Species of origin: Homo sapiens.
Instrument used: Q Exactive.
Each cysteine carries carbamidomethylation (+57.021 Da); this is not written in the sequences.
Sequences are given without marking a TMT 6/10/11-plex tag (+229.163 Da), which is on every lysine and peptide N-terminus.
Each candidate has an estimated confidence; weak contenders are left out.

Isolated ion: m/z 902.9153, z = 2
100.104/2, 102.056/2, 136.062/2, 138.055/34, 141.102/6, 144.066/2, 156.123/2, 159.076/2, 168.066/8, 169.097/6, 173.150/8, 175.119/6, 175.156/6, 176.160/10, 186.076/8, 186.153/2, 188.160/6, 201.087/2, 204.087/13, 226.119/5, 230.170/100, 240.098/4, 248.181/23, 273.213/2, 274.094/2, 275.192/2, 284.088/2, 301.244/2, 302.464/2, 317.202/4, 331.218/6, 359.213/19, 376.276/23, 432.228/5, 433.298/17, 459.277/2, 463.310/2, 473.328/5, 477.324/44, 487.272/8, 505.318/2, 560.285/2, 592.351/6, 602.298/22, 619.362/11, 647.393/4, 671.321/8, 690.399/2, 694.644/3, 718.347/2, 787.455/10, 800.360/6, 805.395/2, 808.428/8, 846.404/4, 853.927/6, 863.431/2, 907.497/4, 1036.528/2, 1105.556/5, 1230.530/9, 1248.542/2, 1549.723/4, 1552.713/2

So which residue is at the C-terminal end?
Lysine (K).

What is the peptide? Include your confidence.
  EQDS(ph)EVSEDTK (99%)

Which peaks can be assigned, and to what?
102.056 immonium E
230.170 intact tag
331.218 a1
359.213 b1
376.276 y1
459.277 a2
477.324 y2
487.272 b2
592.351 y3
602.298 b3
671.321 b4-98
800.360 b5-98
808.428 y5
853.927 parent-98^2+
907.497 y6
1036.528 y7
1105.556 y8-98
1230.530 b9-98